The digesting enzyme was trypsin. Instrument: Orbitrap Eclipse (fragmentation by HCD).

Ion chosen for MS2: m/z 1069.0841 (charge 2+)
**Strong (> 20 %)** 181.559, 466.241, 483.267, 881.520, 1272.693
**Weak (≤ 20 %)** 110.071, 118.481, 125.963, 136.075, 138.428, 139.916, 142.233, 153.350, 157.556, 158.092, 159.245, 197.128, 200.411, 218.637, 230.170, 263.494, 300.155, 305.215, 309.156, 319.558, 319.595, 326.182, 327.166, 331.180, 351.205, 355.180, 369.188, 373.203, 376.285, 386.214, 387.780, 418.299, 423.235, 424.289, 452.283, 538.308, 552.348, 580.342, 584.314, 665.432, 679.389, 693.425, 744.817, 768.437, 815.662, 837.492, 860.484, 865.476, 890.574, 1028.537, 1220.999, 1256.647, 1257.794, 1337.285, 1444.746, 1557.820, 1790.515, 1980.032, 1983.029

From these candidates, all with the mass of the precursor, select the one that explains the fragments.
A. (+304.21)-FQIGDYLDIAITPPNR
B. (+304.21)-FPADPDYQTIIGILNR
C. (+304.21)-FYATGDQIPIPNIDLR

The answer is A. Matching the b and y ions to the spectrum gives 14 for A, 1 for B and 1 for C.

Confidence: confident, 99%
What each peak is:
| m/z | ion |
|---|---|
| 386.214 | y3 |
| 483.267 | y4 |
| 584.314 | y5 |
| 768.437 | y7 |
| 881.520 | y8 |
| 1272.693 | y11 |
| 1444.746 | y13 |
| 1557.820 | y14 |
| 452.283 | b1 |
| 580.342 | b2 |
| 693.425 | b3 |
| 865.476 | b5 |
| 1028.537 | b6 |
| 1256.647 | b8 |
| 158.092 | y1-17 |
| 369.188 | y3-17 |
| 466.241 | y4-17 |
| 679.389 | y6-18 |
| 424.289 | a1 |
| 552.348 | a2 |
| 665.432 | a3 |
| 300.155 | int DIA |
| 309.156 | int PPN |
| 136.075 | imm(Y) |
| 305.215 | cleaved tag |